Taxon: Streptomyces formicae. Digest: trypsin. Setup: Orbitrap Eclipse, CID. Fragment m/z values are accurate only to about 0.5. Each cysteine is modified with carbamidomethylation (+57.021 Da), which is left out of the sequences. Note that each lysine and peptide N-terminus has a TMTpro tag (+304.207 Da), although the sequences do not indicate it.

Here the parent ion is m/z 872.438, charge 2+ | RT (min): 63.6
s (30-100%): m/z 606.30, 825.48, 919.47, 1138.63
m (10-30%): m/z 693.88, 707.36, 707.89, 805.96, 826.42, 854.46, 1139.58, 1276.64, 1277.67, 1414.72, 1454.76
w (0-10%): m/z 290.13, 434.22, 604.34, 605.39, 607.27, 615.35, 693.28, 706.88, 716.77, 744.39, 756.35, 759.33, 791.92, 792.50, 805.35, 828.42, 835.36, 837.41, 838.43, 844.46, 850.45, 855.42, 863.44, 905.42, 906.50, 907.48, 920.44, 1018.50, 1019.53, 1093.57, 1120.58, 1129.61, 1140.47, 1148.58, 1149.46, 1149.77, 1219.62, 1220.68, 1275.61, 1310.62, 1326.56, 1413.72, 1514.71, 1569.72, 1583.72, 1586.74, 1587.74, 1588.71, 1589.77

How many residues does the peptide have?
Peptide length = 13 residues.

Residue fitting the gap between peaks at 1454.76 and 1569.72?
The interval measures 114.96 and matches aspartate (D), residue mass 115.03.

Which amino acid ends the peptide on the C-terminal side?
R = arginine.

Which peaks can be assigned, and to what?
* 290.13 = y_2 +DR
* 615.35 = y_5 +PID
* 825.48 = y_7 +PL
* 1138.63 = y_10 +PTD
* 1310.62 = y_12 +GD
* 434.22 = b_1 +E
* 606.30 = b_3 +GD
* 919.47 = b_6 +PTD
* 1129.61 = b_8 +PL
* 1454.76 = b_11 +PID
* 1569.72 = b_12 +D
* 1120.58 = y_10-H2O
* 863.44 = parent-H2O²⁺
* 607.27 = b_3 iso1
* 826.42 = y_7 iso1
* 920.44 = b_6 iso1
* 1139.58 = y_10 iso1

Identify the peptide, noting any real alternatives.
EGDPTDPLPIDDR (confident)

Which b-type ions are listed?
b1, b3, b6, b8, b11 and b12.